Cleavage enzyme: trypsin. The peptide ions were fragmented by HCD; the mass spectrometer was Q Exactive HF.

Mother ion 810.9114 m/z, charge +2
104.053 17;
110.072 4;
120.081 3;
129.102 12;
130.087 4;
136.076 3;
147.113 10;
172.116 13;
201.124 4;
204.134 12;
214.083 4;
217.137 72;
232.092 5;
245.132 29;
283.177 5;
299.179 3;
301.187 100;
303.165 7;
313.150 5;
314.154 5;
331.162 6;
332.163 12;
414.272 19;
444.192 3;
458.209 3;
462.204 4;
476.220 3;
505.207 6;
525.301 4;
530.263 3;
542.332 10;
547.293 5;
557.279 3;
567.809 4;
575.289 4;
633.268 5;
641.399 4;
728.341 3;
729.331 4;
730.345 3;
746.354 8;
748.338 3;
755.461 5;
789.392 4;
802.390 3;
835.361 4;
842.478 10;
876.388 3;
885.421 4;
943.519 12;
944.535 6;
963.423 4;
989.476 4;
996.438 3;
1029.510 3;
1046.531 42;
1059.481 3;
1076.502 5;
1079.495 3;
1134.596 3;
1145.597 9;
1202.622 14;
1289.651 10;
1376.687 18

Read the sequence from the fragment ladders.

The neutral mass of the precursor (m/z 810.9114, 2+) is 1619.808 Da.

y fragments, read from the C-terminus, starting with one water and one proton (19.018):
y1 147.113: +128.095 = K
y2 204.134: +57.021 = G
y3 301.187: +97.053 = P
y4 414.272: +113.085 = L/I
y5 542.332: +128.060 = Q
y6 641.399: +99.067 = V
y8 842.478: +201.079 = a gap that could be N + S
y9 943.519: +101.041 = T
y10 1046.531: +103.012 = C
y11 1145.597: +99.066 = V
y12 1202.622: +57.025 = G
y13 1289.651: +87.029 = S
y14 1376.687: +87.036 = S
The last y ion falls 244.13 short of MH+, which corresponds to a gap that could be F + P, or L/I + M

Starting from a proton (1.007), the b series reads from the N-terminus:
b2 245.132: +244.125 = a gap that could be F + P, or L/I + M
b3 332.163: +87.031 = S
b5 476.220: +144.057 = a gap that could be G + S
b6 575.289: +99.069 = V
b 1079.495: +504.206 = a gap of unknown composition

Sequence with mass gaps: {244.125}SSGVCT{201.079}VQLPGK. Mass does not tell L from I, so L stands for either.

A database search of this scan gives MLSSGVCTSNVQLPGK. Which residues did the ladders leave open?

244.125: ML, 244.125 by calculation
201.079: SN, 201.075 by calculation
Whole peptide: calculated 1619.801 Da, measured 1619.808.

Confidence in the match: 0.99
Identified fragments: 104.053 [Imm-M]; 129.102 [y1-H2O]; 130.087 [y1-NH3]; 147.113 [y1]; 201.124 [int(LS)]; 204.134 [y2]; 214.083 [int(SSG-H2O)]; 217.137 [a2]; 232.092 [int(SSG)]; 245.132 [b2]; 283.177 [y3-H2O]; 301.187 [y3]; 314.154 [b3-H2O]; 331.162 [int(SSGV)]; 332.163 [b3]; 414.272 [y4]; 458.209 [b5-H2O]; 476.220 [b5]; 525.301 [y5-NH3]; 542.332 [y5]; 547.293 [a6]; 557.279 [b6-H2O]; 575.289 [b6]; 641.399 [y6]; 802.390 [parent-NH3²⁺]; 842.478 [y8]; 943.519 [y9]; 1029.510 [y10-NH3]; 1046.531 [y10]; 1079.495 [b11]; 1145.597 [y11]; 1202.622 [y12]; 1289.651 [y13]; 1376.687 [y14]